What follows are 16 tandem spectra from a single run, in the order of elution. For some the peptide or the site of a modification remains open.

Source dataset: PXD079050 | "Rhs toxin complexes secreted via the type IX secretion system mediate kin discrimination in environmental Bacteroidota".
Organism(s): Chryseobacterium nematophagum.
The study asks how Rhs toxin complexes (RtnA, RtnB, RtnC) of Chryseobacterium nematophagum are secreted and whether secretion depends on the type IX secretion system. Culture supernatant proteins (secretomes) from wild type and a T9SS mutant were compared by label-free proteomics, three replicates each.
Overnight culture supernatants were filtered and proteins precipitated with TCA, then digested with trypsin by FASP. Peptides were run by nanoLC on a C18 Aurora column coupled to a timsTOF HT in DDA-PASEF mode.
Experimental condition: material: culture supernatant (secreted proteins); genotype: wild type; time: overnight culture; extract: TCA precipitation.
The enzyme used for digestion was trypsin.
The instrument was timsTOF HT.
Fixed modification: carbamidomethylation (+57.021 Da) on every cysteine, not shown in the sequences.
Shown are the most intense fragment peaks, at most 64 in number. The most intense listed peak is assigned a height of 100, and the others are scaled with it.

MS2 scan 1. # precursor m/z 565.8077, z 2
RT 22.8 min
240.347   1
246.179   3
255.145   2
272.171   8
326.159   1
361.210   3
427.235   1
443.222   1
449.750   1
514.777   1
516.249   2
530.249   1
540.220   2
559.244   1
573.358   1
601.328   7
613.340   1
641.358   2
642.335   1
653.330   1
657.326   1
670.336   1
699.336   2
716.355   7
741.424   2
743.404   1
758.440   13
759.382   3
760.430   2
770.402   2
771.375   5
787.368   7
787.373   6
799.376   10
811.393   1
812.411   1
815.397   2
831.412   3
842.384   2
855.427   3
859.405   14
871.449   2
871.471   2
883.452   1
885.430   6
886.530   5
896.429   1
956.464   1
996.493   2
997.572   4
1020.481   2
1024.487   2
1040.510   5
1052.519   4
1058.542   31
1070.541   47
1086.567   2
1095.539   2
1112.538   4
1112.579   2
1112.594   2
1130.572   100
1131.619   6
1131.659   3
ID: DEKGQVLDVK
Conf.: 90%
Could also be: n/a
Molecular formula: C48H83N13O18
Mass error: +2.6 ppm
Bond coverage: 6 of 9
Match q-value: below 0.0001
Fragment annotation:
246.18: y2
361.21: y3
573.36: y5
758.44: y7
886.53: y8
657.33: b6
770.40: b7
885.43: b8
443.22: b8++
741.42: y7-NH3
997.57: y9-H2O

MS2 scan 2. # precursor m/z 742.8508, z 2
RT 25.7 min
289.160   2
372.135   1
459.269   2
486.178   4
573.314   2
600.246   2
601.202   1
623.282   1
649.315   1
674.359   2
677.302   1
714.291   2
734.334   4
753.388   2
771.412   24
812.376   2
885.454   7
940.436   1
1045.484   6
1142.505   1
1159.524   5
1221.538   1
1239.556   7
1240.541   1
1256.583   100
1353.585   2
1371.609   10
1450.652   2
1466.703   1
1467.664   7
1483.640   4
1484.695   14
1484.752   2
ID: IDPNCNPTNGINR
Conf.: 99%
Could also be: n/a
Molecular formula: C59H97N21O22S
Mass error: +2.2 ppm
Bond coverage: 10 of 12
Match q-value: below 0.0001
Fragment annotation:
289.16: y2
459.27: y4
573.31: y5
674.36: y6
771.41: y7
885.45: y8
1045.48: y9
1159.52: y10
1256.58: y11
1371.61: y12
600.25: b5
714.29: b6
1142.51: y10-NH3
1239.56: y11-NH3
677.30: y12-H2O++
734.33: precursor-NH3++
1484.70: precursor
372.14: internal PNC
486.18: internal PNCN

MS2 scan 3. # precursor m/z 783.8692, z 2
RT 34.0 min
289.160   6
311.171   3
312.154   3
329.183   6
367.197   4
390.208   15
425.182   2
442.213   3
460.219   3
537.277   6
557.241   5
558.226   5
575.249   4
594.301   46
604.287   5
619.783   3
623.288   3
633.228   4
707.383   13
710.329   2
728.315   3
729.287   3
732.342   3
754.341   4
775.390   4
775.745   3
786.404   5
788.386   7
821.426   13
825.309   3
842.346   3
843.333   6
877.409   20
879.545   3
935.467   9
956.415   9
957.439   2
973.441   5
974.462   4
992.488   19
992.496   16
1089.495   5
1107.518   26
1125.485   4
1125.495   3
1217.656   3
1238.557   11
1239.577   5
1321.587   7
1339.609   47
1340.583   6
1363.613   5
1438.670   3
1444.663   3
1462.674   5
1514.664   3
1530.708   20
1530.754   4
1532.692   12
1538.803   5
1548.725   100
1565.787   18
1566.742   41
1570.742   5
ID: QVTMDGNNLGFTGGR
Conf.: 99%
Could also be: n/a
Molecular formula: C64H103N21O23S
Mass error: -1.1 ppm
Bond coverage: 12 of 14
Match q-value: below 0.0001
Fragment annotation:
289.16: y3
390.21: y4
537.28: y5
594.30: y6
707.38: y7
821.43: y8
935.47: y9
992.49: y10
1107.52: y11
1238.56: y12
619.78: y12++
1339.61: y13
1438.67: y14
329.18: b3
460.22: b4
575.25: b5
973.44: b9
1089.50: y11-H2O
1321.59: y13-H2O
311.17: b3-H2O
312.15: b3-NH3
442.21: b4-H2O
557.24: b5-H2O
558.23: b5-NH3
729.29: b7-NH3
842.35: b8-H2O
843.33: b8-NH3
956.42: b9-NH3

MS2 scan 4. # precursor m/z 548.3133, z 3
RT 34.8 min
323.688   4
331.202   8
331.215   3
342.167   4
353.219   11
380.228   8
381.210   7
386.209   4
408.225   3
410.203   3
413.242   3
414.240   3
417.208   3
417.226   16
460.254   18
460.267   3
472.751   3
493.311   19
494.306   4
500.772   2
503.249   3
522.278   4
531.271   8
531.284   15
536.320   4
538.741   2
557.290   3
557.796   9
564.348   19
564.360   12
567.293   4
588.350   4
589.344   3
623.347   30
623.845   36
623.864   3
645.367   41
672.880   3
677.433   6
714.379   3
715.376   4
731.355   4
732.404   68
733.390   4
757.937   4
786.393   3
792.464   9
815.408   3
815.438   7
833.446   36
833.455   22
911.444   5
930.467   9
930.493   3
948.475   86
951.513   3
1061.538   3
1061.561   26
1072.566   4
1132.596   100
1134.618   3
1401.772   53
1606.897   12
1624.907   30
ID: QIGVIALDTSGKEVGR
Conf.: 99%
Could also be: n/a
Molecular formula: C70H123N21O24
Mass error: +8.0 ppm
Bond coverage: 13 of 15
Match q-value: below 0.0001
Fragment annotation:
331.22: y3
460.25: y4
588.35: y5
645.37: y6
732.40: y7
833.45: y8
417.23: y8++
948.48: y9
1061.56: y10
531.28: y10++
1132.60: y11
623.35: y12++
672.88: y13++
1401.77: y14
757.94: y15++
714.38: y7-H2O
715.38: y7-NH3
815.44: y8-H2O
408.23: y8-H2O++
930.47: y9-H2O
522.28: y10-H2O++
557.80: y11-H2O++
380.23: b4-H2O
381.21: b4-NH3
493.31: b5-H2O
494.31: b5-NH3
564.35: b6-H2O
677.43: b7-H2O
792.46: b8-H2O
413.24: internal IALD
623.85: y12++ iso1

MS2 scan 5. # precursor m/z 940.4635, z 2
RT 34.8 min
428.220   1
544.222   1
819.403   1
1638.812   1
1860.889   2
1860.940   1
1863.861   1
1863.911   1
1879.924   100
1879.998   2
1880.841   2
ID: IEDADKNYSWVLQGNK
Conf.: 60%
Could also be: n/a
Fragment annotation:
819.40: y14++
544.22: b5
1879.92: precursor

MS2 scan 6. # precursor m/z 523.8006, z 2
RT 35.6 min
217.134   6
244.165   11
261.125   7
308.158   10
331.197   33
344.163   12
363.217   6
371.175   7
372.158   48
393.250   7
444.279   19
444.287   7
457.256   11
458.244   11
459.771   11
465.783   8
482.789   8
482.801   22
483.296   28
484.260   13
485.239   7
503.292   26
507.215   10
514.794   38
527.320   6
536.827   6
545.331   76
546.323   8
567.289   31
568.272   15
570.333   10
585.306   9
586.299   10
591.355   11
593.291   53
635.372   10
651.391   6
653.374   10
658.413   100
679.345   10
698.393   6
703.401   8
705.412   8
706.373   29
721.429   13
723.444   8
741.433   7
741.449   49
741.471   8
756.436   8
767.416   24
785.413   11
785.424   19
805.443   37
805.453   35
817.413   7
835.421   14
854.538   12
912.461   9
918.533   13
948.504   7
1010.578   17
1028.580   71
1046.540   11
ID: QLM(ox)LTLSPK
Conf.: 99%
Could also be: n/a
Molecular formula: C46H83N11O14S
Mass error: +2.4 ppm
Bond coverage: 7 of 8
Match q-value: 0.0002
Fragment annotation:
244.17: y2
331.20: y3
444.28: y4
545.33: y5
658.41: y6
805.45: y7
918.53: y8
459.77: y8++
527.32: y5-H2O
741.45: y7-CH4SO
854.54: y8-CH4SO
371.18: b3-H2O
372.16: b3-NH3
484.26: b4-H2O
485.24: b4-NH3
585.31: b5-H2O
698.39: b6-H2O
785.42: b7-H2O
514.79: precursor-H2O++

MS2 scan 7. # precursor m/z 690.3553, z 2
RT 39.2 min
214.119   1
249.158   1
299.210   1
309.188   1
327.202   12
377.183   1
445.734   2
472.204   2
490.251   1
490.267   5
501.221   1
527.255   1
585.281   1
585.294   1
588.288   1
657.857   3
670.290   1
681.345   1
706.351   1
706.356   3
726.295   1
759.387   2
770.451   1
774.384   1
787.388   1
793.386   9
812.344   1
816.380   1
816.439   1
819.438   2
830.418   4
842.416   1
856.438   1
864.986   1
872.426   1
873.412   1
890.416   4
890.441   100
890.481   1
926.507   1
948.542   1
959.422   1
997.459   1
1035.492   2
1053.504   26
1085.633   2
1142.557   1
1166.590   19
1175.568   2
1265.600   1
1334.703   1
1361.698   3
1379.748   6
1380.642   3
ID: NVLYPSSAELMR
Conf.: 90%
Could also be: n/a
Molecular formula: C60H98N16O19S
Mass error: +3.3 ppm
Bond coverage: 5 of 11
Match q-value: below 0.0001
Fragment annotation:
706.36: y6
793.39: y7
890.44: y8
1053.50: y9
527.26: y9++
1166.59: y10
214.12: b2
327.20: b3
490.27: b4
872.43: y8-H2O
873.41: y8-NH3
1035.49: y9-H2O
299.21: a3
681.35: precursor-H2O++
472.20: internal PSSAE

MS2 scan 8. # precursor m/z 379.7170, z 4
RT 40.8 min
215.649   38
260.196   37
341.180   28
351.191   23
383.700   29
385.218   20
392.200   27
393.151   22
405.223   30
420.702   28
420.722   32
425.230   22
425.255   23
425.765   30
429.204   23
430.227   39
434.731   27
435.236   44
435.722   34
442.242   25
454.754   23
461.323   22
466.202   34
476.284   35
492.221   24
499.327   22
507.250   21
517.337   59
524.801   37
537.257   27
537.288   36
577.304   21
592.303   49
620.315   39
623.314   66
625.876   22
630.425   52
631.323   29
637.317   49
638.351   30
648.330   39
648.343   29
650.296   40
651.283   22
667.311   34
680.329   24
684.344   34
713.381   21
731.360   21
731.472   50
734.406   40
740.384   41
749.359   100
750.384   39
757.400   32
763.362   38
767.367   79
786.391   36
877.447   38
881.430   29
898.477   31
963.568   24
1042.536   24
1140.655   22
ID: TFKVDGHTLGSLLK
Conf.: 90%
Could also be: n/a
Molecular formula: C69H114N18O20
Mass error: -4.5 ppm
Bond coverage: 6 of 13
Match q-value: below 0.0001
Fragment annotation:
260.20: y2
517.34: y5
630.43: y6
731.47: y7
476.28: b4
648.33: b6
499.33: y5-H2O
425.77: y8-H2O++
620.32: b12-NH3++

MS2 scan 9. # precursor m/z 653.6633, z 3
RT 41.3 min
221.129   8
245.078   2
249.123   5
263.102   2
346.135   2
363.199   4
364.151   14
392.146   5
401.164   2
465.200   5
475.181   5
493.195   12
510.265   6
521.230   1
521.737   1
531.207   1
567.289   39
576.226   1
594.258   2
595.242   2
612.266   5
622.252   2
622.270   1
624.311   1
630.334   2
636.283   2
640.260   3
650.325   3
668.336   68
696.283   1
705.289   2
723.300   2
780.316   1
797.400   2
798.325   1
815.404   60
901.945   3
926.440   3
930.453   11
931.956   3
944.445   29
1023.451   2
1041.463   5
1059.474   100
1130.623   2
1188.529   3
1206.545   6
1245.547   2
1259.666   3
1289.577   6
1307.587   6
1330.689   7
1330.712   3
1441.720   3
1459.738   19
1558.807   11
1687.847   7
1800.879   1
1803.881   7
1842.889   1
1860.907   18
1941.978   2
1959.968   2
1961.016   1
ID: VGDEVEAEVLTLDREER
Conf.: 90%
Could also be: n/a
Molecular formula: C81H135N23O33
Mass error: +4.5 ppm
Bond coverage: 8 of 16
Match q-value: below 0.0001
Fragment annotation:
1130.62: y9
1259.67: y10
630.33: y10++
1330.69: y11
1459.74: y12
1558.81: y13
1687.85: y14
901.95: y15++
930.45: y16++
401.16: b4
1441.72: y12-H2O
1842.89: y16-NH3
Probable second peptide in the scan: TFDEFTGFTSR/2 at m/z 654.30, with b2 249.12, y3 363.20, b3 364.15, b4 493.20, y4 510.27, y5 567.29, b5 640.26, y6 668.34, y7 815.40, y8 944.45, y9 1059.47, y10 1206.55

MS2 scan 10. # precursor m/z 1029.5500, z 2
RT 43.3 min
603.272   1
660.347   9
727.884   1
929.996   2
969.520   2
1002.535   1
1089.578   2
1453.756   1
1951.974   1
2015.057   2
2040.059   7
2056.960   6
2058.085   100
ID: TAAVYVNLHSTQIPSGLMR
Conf.: 60%
Could also be: n/a
Fragment annotation:
660.35: y6
1002.54: y9
1089.58: y10
1453.76: y13
969.52: b9
2058.09: precursor

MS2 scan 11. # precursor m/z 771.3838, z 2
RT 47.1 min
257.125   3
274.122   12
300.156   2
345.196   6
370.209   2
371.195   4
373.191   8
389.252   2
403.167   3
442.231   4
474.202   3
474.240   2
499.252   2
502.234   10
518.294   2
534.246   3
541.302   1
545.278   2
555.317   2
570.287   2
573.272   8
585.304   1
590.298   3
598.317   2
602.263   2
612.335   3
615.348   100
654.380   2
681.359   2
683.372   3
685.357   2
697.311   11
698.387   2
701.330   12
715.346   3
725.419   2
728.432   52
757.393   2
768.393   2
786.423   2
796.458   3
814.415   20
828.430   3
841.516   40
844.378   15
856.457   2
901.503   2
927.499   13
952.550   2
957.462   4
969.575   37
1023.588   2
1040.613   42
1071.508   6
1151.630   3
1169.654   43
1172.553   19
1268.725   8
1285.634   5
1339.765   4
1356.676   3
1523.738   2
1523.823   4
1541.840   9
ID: NAAITNLFYMNNR
Conf.: 90%
Could also be: n/a
Molecular formula: C67H104N20O20S
Mass error: +4.8 ppm
Bond coverage: 8 of 12
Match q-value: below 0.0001
Fragment annotation:
534.25: y4
697.31: y5
844.38: y6
957.46: y7
1071.51: y8
1172.55: y9
1285.63: y10
1356.68: y11
257.13: b3
370.21: b4
585.30: b6
698.39: b7
681.36: b7-NH3
828.43: b8-NH3

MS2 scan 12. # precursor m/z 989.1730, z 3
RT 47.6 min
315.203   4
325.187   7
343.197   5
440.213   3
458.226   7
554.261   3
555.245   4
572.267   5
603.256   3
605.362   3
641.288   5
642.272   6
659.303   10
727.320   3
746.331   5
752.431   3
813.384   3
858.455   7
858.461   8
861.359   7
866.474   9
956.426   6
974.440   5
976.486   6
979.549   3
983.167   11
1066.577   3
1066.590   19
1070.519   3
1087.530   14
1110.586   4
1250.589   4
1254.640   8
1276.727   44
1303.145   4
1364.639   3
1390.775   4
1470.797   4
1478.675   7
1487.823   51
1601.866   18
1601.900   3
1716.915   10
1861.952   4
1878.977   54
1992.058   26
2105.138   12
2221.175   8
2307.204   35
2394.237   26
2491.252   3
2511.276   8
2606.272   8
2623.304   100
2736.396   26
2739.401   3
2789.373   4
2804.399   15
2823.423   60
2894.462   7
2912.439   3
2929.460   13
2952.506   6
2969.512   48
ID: AASIDNSSDLIYNNPNPISLNFTAASKK
Conf.: 99%
Could also be: n/a
Molecular formula: C129H205N35O45
Mass error: +4.8 ppm
Bond coverage: 21 of 27
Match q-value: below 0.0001
Fragment annotation:
605.36: y6
752.43: y7
866.47: y8
979.55: y9
1066.59: y10
1276.73: y12
1390.78: y13
1487.82: y14
1601.87: y15
858.46: y16++
1878.98: y17
1992.06: y18
2105.14: y19
1110.59: y20++
2307.20: y21
2394.24: y22
1254.64: y23++
2623.30: y24
2736.40: y25
2823.42: y26
2894.46: y27
343.20: b4
458.23: b5
572.27: b6
659.30: b7
746.33: b8
861.36: b9
974.44: b10
1087.53: b11
1250.59: b12
1364.64: b13
1478.68: b14
1470.80: y14-NH3
1861.95: y17-NH3
2491.25: y23-NH3
2606.27: y24-NH3
1303.15: y24-H2O++
325.19: b4-H2O
440.21: b5-H2O
554.26: b6-H2O
555.25: b6-NH3
641.29: b7-H2O
642.27: b7-NH3
956.43: b10-H2O
315.20: a4
983.17: precursor-H2O+++

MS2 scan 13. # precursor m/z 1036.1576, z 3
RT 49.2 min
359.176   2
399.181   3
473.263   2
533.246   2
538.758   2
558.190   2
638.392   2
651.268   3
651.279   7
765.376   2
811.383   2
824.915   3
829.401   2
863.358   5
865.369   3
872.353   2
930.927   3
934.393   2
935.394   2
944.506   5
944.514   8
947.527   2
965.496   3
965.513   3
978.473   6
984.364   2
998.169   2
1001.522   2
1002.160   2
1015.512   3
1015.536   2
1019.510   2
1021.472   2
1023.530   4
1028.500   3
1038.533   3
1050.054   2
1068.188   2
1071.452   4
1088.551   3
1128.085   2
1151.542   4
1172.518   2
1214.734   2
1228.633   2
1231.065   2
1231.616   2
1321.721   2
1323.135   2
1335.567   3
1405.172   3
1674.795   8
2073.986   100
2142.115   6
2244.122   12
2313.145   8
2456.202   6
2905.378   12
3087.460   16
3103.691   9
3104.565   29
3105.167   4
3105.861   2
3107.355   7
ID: SNPFSDFEKVPLAGNAFITHAPDNCTEK
Conf.: 90%
Could also be: n/a
Molecular formula: C137H204N36O45S
Mass error: +0.2 ppm
Bond coverage: 9 of 27
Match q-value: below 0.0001
Fragment annotation:
651.28: y5
863.36: y7
934.39: y8
1071.45: y9
1172.52: y10
978.47: y18++
2905.38: y26
533.25: b5
1151.54: b10
1674.80: b16
2244.12: b21
2456.20: b23
829.40: b16-NH3++
359.18: internal NPF
935.39: y8 iso1

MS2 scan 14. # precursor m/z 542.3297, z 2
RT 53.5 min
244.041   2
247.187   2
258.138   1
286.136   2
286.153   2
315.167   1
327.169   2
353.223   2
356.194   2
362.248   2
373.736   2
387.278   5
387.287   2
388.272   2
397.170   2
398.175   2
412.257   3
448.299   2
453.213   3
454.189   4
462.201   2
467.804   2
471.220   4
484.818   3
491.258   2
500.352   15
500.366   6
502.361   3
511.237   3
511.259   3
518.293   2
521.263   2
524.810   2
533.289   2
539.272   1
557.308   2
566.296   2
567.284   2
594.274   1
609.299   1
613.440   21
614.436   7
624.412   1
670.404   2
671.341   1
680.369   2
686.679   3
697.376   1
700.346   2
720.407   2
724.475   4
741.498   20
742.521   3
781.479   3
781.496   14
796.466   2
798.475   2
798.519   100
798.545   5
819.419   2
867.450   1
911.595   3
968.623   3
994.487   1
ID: NGKGQVLLVR
Conf.: 60%
Could also be: n/a
Fragment annotation:
387.28: y3
500.35: y4
566.30: b6-H2O
567.28: b6-NH3
680.37: b7-NH3

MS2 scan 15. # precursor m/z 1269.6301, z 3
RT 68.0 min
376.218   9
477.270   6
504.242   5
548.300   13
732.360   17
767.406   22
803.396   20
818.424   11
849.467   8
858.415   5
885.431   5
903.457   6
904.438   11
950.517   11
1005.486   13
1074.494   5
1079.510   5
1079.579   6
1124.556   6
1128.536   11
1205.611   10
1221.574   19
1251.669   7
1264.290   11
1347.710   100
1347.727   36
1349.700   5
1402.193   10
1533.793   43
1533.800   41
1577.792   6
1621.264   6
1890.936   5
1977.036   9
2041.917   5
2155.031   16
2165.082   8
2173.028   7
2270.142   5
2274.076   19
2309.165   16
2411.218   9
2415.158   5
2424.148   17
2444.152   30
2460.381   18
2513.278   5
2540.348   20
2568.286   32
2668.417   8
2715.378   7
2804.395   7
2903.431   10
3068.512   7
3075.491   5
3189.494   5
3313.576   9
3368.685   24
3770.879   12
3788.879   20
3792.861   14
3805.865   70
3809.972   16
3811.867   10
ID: FQVEEVATTSFGTTGSSTQTLTWPTAQTSTIATGATK
Conf.: 99%
Could also be: n/a
Molecular formula: C165H260N42O61
Mass error: +4.0 ppm
Bond coverage: 19 of 36
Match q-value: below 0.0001
Fragment annotation:
376.22: y4
477.27: y5
548.30: y6
849.47: y9
950.52: y10
1347.71: y14
1533.79: y15
767.41: y15++
1977.04: y19
2165.08: y21
2309.17: y23
1205.61: y24++
2568.29: y26
2715.38: y27
2903.43: y29
3075.49: y31
504.24: b4
732.36: b6
803.40: b7
904.44: b8
1005.49: b9
2173.03: b21
2274.08: b22
1074.49: b10-H2O
1221.57: b11-H2O
2041.92: b20-H2O
2155.03: b21-H2O
3313.58: b32-NH3

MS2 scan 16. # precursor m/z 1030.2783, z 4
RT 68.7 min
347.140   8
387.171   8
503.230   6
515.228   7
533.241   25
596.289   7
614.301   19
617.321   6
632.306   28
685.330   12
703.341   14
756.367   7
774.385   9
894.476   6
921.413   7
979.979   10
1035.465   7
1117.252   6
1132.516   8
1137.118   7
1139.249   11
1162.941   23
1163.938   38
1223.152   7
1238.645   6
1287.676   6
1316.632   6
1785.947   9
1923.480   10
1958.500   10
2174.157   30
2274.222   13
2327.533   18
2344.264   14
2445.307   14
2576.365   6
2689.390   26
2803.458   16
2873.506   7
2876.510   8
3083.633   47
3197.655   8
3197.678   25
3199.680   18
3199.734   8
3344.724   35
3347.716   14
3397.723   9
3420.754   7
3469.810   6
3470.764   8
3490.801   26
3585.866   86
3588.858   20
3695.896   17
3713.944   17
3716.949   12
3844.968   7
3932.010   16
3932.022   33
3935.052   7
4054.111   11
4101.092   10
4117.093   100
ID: SVSMQVAAM(ox)NPIALDETAVSQETIDKELEIERELLTK
Conf.: 99%
Could also be: n/a
Molecular formula: C175H297N45O64S2
Mass error: +0.7 ppm
Bond coverage: 18 of 36
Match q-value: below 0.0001
Fragment annotation:
2174.16: y18
1137.12: y19++
2344.26: y20
2445.31: y21
1223.15: y21++
1287.68: y22++
2689.39: y23
2873.51: y25
3083.63: y27
3197.68: y28
3344.72: y29
1139.25: y30+++
1162.94: y31+++
3585.87: y32
3713.94: y33
1238.65: y33+++
3844.97: y34
3932.01: y35
533.24: b5
632.31: b6
703.34: b7
774.39: b8
921.41: b9
1035.47: b10
1132.52: b11
1316.63: b13
3397.72: y30-H2O
3469.81: y31-NH3
3695.90: y33-H2O
387.17: b4-H2O
515.23: b5-H2O
614.30: b6-H2O
685.33: b7-H2O
756.37: b8-H2O
347.14: internal SMQ